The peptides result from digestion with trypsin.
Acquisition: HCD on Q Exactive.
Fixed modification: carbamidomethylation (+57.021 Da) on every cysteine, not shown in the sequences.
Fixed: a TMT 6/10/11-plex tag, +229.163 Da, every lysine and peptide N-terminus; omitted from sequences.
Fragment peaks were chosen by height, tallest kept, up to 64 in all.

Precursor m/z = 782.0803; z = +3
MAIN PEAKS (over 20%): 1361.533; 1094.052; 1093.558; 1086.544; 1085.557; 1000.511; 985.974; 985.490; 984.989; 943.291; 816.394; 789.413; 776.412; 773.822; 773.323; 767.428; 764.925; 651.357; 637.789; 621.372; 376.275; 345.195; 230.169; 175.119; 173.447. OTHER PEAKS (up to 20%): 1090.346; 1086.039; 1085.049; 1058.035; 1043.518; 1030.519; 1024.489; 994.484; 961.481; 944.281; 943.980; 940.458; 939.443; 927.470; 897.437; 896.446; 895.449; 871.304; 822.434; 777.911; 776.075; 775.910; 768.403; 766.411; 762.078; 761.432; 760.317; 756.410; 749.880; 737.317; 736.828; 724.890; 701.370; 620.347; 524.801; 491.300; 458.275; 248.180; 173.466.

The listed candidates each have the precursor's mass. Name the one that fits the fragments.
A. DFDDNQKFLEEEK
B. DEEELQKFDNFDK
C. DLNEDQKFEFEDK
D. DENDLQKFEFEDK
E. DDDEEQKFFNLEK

DLNEDQKFEFEDK, candidate C. For the b and y ions, the match counts are 4 for A, 6 for B, 19 for C, 15 for D and 4 for E.

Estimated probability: 0.99
Fragment matches: 230.169 (cleaved tag) | 345.195 (b1) | 376.275 (y1) | 458.275 (b2) | 491.300 (y2) | 620.347 (y3) | 651.357 (b7(2+)) | 701.370 (b4) | 724.890 (b8(2+)) | 756.410 (y8-NH3(2+)) | 764.925 (y8(2+)) | 767.428 (y4) | 776.075 (p-H2O(3+)) | 776.412 (p-NH3(3+)) | 789.413 (b9(2+)) | 816.394 (b5) | 822.434 (y9(2+)) | 896.446 (y5) | 927.470 (b11(2+)) | 943.980 (y11(2+)) | 984.989 (b12(2+)) | 985.490 (b12(2+) isotope) | 1000.511 (y12(2+)) | 1043.518 (y6)